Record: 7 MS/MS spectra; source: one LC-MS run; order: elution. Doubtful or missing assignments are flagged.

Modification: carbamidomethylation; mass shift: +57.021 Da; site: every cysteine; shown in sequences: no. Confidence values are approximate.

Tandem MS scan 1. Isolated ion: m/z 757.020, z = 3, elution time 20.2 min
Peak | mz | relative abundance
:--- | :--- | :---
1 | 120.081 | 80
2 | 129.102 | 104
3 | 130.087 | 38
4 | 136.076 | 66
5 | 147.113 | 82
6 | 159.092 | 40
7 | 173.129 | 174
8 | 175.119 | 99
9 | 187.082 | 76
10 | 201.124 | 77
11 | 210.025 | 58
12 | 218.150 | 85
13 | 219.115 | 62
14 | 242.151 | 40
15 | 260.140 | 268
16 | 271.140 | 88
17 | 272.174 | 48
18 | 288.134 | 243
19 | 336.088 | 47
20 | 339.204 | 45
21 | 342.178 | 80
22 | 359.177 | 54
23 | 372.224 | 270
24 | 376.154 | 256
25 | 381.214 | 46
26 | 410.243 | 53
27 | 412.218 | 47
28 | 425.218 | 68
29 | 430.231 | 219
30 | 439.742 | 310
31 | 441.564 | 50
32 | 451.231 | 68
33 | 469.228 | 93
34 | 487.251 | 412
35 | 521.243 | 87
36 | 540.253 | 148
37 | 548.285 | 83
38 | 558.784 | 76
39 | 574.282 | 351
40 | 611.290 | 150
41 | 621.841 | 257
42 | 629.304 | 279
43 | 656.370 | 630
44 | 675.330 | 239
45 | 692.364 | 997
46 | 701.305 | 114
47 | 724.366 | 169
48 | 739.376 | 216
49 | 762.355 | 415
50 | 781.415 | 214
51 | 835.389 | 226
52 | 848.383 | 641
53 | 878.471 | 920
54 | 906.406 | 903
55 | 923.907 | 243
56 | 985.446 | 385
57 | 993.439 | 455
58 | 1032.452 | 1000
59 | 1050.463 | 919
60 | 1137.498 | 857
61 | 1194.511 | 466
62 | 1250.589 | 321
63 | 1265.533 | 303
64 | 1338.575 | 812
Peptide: TWAGAAALTSGSGSGSGSSTSGPDAK picked at isotope +1, probability 99%
Formula: C92H146N28O39
Explained intensity: 53%
Measured neutral mass: 2268.038 Da (M+1 peak)
Matched peaks: 129.102 y(1)-H2O, 130.087 y(1)-NH3, 147.113 y(1), 159.092 imm W, 201.124 y(2)-NH3, 218.150 y(2), 260.140 a(2), 271.140 int(AGAA), 288.134 b(2), 412.218 y(4)-H2O, 430.231 y(4), 487.251 y(5), 540.253 b(6)-H2O, 574.282 y(6), 611.290 b(7)-H2O, 629.304 b(7), 675.330 y(7), 724.366 b(8)-H2O, 762.355 y(8), 906.406 y(10), 993.439 y(11), 1032.452 y(12)-H2O, 1050.463 y(12), 1137.498 y(13), 1194.511 y(14), 1338.575 y(16)

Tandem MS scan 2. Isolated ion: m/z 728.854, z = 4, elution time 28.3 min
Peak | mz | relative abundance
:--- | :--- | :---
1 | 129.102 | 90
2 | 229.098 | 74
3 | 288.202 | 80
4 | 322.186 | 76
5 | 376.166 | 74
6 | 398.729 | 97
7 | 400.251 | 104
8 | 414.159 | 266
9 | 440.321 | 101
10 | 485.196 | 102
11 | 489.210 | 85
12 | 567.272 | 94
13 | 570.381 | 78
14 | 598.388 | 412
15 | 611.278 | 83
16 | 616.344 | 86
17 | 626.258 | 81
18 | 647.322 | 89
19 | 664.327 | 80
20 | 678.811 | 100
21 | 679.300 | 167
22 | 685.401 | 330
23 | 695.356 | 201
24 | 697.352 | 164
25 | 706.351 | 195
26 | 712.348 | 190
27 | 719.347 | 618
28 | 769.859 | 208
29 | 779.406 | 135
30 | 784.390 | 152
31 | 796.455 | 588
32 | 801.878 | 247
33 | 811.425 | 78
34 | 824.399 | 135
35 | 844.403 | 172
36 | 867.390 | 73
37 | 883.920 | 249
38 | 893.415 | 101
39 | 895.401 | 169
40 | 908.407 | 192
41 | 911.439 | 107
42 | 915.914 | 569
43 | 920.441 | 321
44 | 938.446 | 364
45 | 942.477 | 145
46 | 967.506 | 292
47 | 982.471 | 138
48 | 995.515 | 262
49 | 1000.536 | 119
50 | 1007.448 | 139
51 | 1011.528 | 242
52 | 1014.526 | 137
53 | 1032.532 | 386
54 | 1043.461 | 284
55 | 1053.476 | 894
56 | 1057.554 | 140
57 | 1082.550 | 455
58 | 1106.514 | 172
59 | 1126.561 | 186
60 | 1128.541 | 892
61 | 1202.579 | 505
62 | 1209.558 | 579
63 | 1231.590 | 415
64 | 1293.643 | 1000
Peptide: KVVISAPSNDAPMFVM[Oxidation]GVN[Deamidated]NEKYDAAK, probability 80% or KVVISAPSNDAPMFVM[Oxidation]GVNN[Deamidated]EKYDAAK, probability 5%
Same sequence; the site is what is uncertain.
Measured neutral mass: 2911.387 Da
Matched peaks, taking the likeliest candidate: 129.102 y(1)-H2O, 376.166 int(PMF), 414.159 int(PSND), 440.321 b(4), 485.196 int(PSNDA), 567.272 y(5), 598.388 b(6), 647.322 b(13)-NH3²⁺, 678.811 y(12)²⁺, 695.356 y(6), 719.347 y(13)-H2O²⁺, 801.878 y(14)²⁺, 824.399 y(7), 867.390 y(15)²⁺, 883.920 y(16)-CH4SO²⁺, 915.914 y(16)²⁺, 920.441 y(8)-H2O, 938.446 y(8), 1011.528 b(10), 1053.476 y(9), 1209.558 y(11), 1293.643 b(13)-NH3

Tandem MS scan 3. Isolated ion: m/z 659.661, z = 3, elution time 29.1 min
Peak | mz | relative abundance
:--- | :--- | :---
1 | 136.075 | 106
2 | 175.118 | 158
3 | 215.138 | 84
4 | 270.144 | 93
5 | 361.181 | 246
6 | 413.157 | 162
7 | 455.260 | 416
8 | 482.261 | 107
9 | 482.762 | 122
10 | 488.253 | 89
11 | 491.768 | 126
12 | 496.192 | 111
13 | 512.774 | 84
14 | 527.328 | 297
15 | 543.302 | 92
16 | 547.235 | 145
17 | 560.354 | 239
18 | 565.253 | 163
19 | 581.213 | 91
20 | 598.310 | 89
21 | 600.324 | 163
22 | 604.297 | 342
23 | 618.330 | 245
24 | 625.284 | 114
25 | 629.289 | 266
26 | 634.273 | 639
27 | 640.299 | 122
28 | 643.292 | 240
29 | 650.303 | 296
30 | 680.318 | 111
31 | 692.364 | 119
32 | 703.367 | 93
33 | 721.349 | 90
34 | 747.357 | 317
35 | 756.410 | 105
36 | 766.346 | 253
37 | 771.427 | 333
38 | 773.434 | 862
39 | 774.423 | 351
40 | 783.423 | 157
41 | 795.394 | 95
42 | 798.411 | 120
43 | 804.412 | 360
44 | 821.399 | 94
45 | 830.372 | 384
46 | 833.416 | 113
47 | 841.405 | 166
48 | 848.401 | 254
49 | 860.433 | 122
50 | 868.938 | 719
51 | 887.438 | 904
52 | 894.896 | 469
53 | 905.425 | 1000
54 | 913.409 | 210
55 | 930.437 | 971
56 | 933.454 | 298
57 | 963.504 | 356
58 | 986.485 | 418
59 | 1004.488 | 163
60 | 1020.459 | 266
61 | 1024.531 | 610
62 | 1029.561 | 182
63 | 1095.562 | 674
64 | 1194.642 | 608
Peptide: ISTTEEIAQVGTISAN[Deamidated]GER, probability 85%
Formula: C81H137N23O34
Explained intensity: 20%
Measured neutral mass: 1975.961 Da
Matched peaks: 175.118 y(1), 361.181 y(3), 547.235 y(5), 634.273 y(6), 643.292 b(6)-H2O, 747.357 y(7), 848.401 y(8), 905.425 y(9), 986.485 y(10)-H2O, 1004.488 y(10)

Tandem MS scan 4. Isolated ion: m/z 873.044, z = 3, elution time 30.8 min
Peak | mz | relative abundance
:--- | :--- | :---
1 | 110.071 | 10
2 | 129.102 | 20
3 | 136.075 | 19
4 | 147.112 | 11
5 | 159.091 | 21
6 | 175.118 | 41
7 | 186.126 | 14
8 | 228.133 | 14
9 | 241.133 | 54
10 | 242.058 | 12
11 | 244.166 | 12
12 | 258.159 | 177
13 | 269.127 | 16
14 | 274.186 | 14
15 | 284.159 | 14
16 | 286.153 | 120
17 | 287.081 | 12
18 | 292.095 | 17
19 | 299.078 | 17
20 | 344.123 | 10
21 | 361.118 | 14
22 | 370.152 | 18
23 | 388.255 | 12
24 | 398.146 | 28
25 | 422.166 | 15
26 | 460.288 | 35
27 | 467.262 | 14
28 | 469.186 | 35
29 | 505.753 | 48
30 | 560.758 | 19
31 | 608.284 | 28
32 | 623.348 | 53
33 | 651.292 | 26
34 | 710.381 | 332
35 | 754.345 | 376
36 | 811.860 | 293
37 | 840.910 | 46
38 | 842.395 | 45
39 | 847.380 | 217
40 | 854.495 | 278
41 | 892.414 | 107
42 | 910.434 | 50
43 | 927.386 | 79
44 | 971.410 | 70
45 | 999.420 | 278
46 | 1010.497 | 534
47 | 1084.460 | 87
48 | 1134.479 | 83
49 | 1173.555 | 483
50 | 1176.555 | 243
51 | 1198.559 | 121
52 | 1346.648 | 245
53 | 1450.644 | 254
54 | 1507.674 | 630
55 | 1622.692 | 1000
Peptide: WVVSM[Oxidation]GSCAN[Deamidated]GGGYYHYSYSVVR picked at isotope +1, probability 90%
Formula: C116H162N30O36S2
Explained intensity: 55%
Measured neutral mass: 2616.110 Da (M+1 peak)
Matched peaks: 110.071 imm H, 136.075 imm Y, 159.091 imm W, 175.118 y(1), 258.159 a(2), 274.186 y(2), 286.153 b(2), 292.095 int(SM[Oxidation]G), 460.288 y(4), 505.753 y(8)²⁺, 623.348 y(5), 710.381 y(6), 754.345 y(13)²⁺, 811.860 y(14)²⁺, 847.380 y(15)²⁺, 927.386 y(16)²⁺, 999.420 y(18)²⁺, 1010.497 y(8), 1173.555 y(9), 1507.674 y(13)

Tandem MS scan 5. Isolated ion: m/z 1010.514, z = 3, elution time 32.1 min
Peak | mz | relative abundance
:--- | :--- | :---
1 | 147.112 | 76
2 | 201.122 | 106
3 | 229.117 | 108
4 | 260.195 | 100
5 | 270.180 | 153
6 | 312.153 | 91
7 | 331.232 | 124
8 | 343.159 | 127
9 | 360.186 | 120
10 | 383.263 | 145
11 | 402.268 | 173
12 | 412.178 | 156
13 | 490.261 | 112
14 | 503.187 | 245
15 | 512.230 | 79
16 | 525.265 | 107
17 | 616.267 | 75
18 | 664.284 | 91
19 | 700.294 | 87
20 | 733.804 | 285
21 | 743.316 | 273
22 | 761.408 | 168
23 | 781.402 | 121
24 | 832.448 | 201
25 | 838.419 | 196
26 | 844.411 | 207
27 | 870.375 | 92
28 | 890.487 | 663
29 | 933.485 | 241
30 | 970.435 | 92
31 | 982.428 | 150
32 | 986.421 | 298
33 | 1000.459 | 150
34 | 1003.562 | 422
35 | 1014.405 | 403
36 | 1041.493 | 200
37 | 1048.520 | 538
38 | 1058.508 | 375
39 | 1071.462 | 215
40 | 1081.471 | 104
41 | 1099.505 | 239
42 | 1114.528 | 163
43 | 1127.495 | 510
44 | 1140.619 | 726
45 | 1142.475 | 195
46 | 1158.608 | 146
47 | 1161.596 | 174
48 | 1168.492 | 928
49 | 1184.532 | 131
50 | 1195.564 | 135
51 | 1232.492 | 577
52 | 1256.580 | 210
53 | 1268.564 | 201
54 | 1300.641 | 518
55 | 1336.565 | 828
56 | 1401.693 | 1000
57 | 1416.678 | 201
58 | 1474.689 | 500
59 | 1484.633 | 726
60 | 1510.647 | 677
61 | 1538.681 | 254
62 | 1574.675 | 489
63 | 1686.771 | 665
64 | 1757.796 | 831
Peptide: VALKNEKEEDLFEPDLVDVNNNVNAAK picked at isotope +2, probability 35%
Measured neutral mass: 3028.520 Da (M+2 peak)
Matched peaks: 147.112 y(1), 201.122 y(2)-NH3, 844.411 y(8), 1041.493 y(10)-NH3, 1058.508 y(10), 1114.528 y(20)-NH3²⁺

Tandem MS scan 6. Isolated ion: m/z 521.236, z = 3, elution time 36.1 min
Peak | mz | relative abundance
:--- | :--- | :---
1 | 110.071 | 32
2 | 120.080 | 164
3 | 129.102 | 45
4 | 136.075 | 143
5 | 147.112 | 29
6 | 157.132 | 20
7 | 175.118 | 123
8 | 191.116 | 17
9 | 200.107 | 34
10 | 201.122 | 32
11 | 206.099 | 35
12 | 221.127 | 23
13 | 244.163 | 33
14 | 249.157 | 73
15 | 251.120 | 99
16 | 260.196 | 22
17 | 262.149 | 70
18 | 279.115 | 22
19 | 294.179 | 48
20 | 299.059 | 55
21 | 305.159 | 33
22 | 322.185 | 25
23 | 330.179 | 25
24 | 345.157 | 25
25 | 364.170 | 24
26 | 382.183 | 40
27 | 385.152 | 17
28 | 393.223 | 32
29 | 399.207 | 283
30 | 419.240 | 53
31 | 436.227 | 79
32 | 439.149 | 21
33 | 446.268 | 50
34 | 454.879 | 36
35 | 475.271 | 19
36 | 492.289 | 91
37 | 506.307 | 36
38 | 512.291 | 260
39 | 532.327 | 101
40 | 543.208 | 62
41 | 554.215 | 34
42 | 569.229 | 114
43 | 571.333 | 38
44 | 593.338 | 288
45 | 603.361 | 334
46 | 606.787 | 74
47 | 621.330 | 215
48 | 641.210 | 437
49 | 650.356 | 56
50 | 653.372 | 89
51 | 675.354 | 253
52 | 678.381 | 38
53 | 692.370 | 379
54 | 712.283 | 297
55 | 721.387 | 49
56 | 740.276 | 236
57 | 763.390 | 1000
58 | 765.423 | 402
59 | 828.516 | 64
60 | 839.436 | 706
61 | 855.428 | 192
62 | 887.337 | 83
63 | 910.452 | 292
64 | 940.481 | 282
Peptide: EAFPGDVFYLHSR with an aluminium ion in place of three protons (+23.958 Da) (unlocalised), probability 90%
Measured neutral mass: 1560.686 Da
Matched peaks: 110.071 imm H, 120.080 imm F, 136.075 imm Y, 175.118 y(1), 200.107 y(3)²⁺, 262.149 y(2), 382.183 y(3)-NH3, 399.207 y(3), 512.291 y(4), 641.210 b(6), 675.354 y(5), 712.283 a(7), 740.276 b(7), 887.337 b(8)

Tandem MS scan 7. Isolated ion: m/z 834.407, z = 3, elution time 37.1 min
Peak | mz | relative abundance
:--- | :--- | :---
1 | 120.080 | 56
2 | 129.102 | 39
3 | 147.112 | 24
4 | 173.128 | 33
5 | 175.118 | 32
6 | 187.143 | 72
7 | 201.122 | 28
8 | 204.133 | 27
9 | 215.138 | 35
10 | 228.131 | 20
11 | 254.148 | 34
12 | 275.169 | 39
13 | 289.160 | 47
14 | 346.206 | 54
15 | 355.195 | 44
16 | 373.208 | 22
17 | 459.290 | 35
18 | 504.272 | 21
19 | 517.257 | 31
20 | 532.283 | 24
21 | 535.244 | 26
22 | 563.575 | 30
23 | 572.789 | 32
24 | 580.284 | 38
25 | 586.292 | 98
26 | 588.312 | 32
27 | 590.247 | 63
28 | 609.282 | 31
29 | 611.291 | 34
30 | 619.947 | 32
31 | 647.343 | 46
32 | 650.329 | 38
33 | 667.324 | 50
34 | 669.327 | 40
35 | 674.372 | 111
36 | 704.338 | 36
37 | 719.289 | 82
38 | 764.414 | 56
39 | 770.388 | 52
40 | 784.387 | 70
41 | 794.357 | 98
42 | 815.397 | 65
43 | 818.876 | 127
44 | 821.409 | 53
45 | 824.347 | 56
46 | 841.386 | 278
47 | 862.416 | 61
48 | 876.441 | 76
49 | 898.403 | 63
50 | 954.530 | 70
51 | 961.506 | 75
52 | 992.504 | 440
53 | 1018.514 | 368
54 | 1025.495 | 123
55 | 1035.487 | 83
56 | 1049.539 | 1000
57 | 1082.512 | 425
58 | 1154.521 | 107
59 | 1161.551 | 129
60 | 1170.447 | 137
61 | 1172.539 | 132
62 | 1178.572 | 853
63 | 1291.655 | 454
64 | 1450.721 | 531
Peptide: EKLVDTN[Deamidated]GAGDAFVGGFM[Oxidation]SQLAAGK picked at isotope +1, probability 90%
Formula: C108H170N28O38S
Explained intensity: 28%
Measured neutral mass: 2500.199 Da (M+1 peak)
Matched peaks: 120.080 imm F, 129.102 y(1)-H2O, 147.112 y(1), 204.133 y(2), 275.169 y(3), 346.206 y(4), 459.290 y(5), 674.372 y(7), 821.409 y(8), 841.386 b(8)-NH3, 961.506 y(10)-CH4SO, 1025.495 y(10), 1082.512 y(11), 1154.521 b(12)-H2O, 1172.539 b(12), 1450.721 y(15)-CH4SO

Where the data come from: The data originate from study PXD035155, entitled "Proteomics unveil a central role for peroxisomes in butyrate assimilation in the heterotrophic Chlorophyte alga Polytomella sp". In terms of species, the sample is from Polytomella sp. SAG 198.80. The sample: strain: SAG 198.80; material: cells; medium: HAP medium with acetate (1 gC/L); time: exponential growth phase. Proteins were proteolysed with trypsin. These spectra were measured on Q Exactive HF.